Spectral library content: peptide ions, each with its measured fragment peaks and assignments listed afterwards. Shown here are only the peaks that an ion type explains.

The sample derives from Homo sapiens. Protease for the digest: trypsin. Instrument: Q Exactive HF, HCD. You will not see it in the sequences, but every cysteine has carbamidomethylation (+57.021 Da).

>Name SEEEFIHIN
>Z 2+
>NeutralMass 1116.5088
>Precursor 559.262
peak_mz | RA | Ion
:-: | :-: | :-:
102.056 | 18 | Imm-E
110.072 | 57 | Imm-H
120.081 | 34 | Imm-F
133.061 | 14 | y1
189.087 | 100 | a2
217.082 | 65 | b2
223.156 | 18 | internal IH-CO
228.134 | 20 | y2-H2O
229.119 | 6 | y2-NH3
241.082 | 15 | internal EE-H2O
246.145 | 6 | y2
251.150 | 50 | internal IH
259.093 | 13 | internal EE
346.126 | 5 | b3
364.234 | 4 | internal IHI
383.204 | 50 | y3
398.219 | 17 | internal FIH
406.162 | 4 | internal EEF
496.290 | 6 | y4
527.262 | 14 | internal EFIH
643.355 | 5 | y5
901.442 | 5 | y7
ID confidence: 0.99

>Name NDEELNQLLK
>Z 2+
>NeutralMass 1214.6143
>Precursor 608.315
peak_mz | RA | Ion
:-: | :-: | :-:
101.072 | 10 | Imm-Q
102.056 | 35 | Imm-E
129.102 | 37 | y1-H2O
130.086 | 35 | y1-NH3
147.113 | 94 | y1
202.083 | 51 | a2
213.050 | 30 | b2-NH3
230.077 | 100 | b2
260.197 | 38 | y2
342.093 | 23 | b3-NH3
356.193 | 42 | internal LNQ
359.119 | 41 | b3
373.281 | 36 | y3
469.278 | 10 | internal LNQL
615.382 | 78 | y5
728.468 | 45 | y6
857.507 | 48 | y7
986.550 | 43 | y8
ID confidence: 0.99

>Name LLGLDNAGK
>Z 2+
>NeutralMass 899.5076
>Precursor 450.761
peak_mz | RA | Ion
:-: | :-: | :-:
129.102 | 33 | y1-H2O
130.086 | 6 | y1-NH3
147.113 | 9 | y1
186.124 | 9 | y2-H2O
187.108 | 38 | y2-NH3
199.180 | 100 | a2
204.134 | 9 | y2
227.175 | 20 | b2
257.161 | 8 | y3-H2O
258.145 | 7 | y3-NH3
275.172 | 20 | y3
286.139 | 8 | internal GLD
389.216 | 18 | y4
504.240 | 8 | y5
617.326 | 8 | y6
674.346 | 74 | y7
787.434 | 8 | y8
ID confidence: 0.98

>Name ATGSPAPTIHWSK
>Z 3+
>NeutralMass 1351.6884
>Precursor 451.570
peak_mz | RA | Ion
:-: | :-: | :-:
110.072 | 100 | Imm-H
129.102 | 46 | y1-H2O
130.087 | 23 | y1-NH3
145.097 | 77 | a2
147.113 | 42 | y1
155.082 | 29 | b2-H2O
159.092 | 9 | Imm-W
173.092 | 55 | b2
212.103 | 9 | b3-H2O
224.103 | 10 | internal GSP-H2O
242.114 | 8 | internal GSP
420.225 | 29 | y3
434.737 | 42 | y7 2+
449.250 | 11 | internal PTIH
557.284 | 32 | y4
670.366 | 9 | y5
771.412 | 12 | y6
868.469 | 73 | y7
939.504 | 23 | y8
ID confidence: 0.99

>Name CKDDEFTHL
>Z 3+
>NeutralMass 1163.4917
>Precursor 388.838
peak_mz | RA | Ion
:-: | :-: | :-:
102.055 | 37 | Imm-E
110.072 | 86 | Imm-H
120.081 | 100 | Imm-F
133.044 | 7 | a1
251.151 | 6 | y2-H2O
260.100 | 4 | b4 2+
269.161 | 49 | y2
272.107 | 7 | b2-NH3
289.133 | 4 | b2
370.208 | 32 | y3
386.183 | 13 | internal FTH
387.130 | 5 | b3-NH3
404.161 | 7 | b3
502.158 | 7 | b4-NH3
517.278 | 15 | y4
519.189 | 8 | b4
ID confidence: 0.98

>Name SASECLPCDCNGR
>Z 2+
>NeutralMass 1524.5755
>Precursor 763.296
peak_mz | RA | Ion
:-: | :-: | :-:
102.055 | 1 | Imm-E
131.082 | 8 | a2
133.043 | 7 | Imm-C(cam)
159.076 | 9 | b2
175.119 | 3 | y1
189.088 | 1 | internal SE-CO
199.071 | 6 | internal SE-H2O
217.082 | 6 | internal SE
228.098 | 6 | b3-H2O
232.141 | 2 | y2
246.109 | 4 | b3
246.127 | 5 | internal CL-CO
272.070 | 2 | internal EC-H2O
274.122 | 3 | internal CL
290.081 | 3 | internal EC
346.184 | 1 | y3
357.140 | 6 | b4-H2O
359.102 | 4 | internal SEC-H2O
373.117 | 1 | internal PCD
375.150 | 1 | b4
377.112 | 11 | internal SEC
439.666 | 7 | y7 2+
506.214 | 14 | y4
517.171 | 2 | b5-H2O
535.184 | 1 | b5
621.242 | 4 | y5
630.255 | 1 | b6-H2O
781.271 | 5 | y6
861.296 | 5 | y7-NH3
878.325 | 100 | y7
991.409 | 13 | y8
1151.442 | 8 | y9
1280.474 | 1 | y10
1367.508 | 1 | y11
ID confidence: 0.99